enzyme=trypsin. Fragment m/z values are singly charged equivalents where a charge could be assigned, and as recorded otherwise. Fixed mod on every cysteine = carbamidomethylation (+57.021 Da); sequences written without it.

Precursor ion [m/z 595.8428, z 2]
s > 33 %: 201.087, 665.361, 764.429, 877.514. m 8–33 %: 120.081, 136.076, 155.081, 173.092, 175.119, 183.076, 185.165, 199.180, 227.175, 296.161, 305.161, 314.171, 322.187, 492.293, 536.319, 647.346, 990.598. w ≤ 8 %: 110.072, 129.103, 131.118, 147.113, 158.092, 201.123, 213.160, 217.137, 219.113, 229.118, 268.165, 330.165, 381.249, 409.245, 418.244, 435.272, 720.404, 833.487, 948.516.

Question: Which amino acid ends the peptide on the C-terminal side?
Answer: Arginine, i.e. R.

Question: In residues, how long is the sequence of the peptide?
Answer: 10 residues.

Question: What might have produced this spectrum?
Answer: EALLVETLFR
Confidence in the match: firm

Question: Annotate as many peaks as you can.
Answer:
ion	m/z
imm F	120.081
y1-NH3	158.092
a2	173.092
y1	175.119
b2-H2O	183.076
internal-LV-CO	185.165
internal-LL-CO	199.180
b2	201.087
internal-VE-CO	201.123
internal-LV	213.160
internal-LL	227.175
internal-VE	229.118
b3-H2O	296.161
y2-NH3	305.161
b3	314.171
y2	322.187
internal-VET	330.165
b4-H2O	409.245
y3-NH3	418.244
y3	435.272
y4	536.319
y5-H2O	647.346
y5	665.361
y6	764.429
y7	877.514
y8	990.598